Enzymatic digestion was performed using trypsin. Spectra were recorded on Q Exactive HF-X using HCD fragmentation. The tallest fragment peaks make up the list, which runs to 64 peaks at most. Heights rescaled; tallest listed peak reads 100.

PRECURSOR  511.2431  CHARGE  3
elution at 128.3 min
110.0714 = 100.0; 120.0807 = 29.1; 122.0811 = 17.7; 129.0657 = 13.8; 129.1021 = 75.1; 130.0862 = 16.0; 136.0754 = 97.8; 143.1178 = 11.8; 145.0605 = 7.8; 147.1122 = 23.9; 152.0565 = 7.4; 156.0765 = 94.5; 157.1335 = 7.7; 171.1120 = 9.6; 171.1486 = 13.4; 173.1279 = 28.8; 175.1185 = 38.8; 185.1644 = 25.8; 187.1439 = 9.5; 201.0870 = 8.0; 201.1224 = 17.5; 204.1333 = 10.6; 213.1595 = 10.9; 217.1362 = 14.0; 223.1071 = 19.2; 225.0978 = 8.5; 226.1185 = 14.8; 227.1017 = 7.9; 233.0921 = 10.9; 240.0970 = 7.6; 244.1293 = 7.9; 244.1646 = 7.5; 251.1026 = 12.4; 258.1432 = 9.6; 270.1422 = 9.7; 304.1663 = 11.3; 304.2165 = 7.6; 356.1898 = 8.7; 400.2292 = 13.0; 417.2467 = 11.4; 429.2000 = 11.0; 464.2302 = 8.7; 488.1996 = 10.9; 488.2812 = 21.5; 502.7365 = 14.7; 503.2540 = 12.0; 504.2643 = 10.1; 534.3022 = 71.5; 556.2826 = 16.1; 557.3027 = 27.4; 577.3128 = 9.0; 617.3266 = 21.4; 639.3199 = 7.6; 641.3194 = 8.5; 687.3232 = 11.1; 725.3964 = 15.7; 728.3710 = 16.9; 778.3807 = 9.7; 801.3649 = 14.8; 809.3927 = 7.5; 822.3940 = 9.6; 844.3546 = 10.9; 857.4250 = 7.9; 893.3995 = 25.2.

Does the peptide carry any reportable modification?
No, there is none to report.

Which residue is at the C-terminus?
The residue is arginine (R).

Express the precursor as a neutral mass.
The calculation (m/z − 1.00728) × 3 returns 1530.707 Da.

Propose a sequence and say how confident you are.
VGSHAGDYGAEALER (very strong)

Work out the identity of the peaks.
110.0714 [H immonium], 129.1021 [a2], 136.0754 [Y immonium], 175.1185 [y1], 226.1185 [b3-H2O], 244.1293 [b3], 304.1663 [y2], 417.2467 [y3], 488.2812 [y4], 617.3266 [y5], 728.3710 [y7-NH3], 844.3546 [b9]

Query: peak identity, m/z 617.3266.
For m/z 617.3266, the assignment is y5: the last 5 residues (EALER), charge 1+.

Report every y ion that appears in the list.
y1, y2, y3, y4 and y5.

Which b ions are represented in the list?
b3 and b9.

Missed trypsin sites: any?
Count: 0.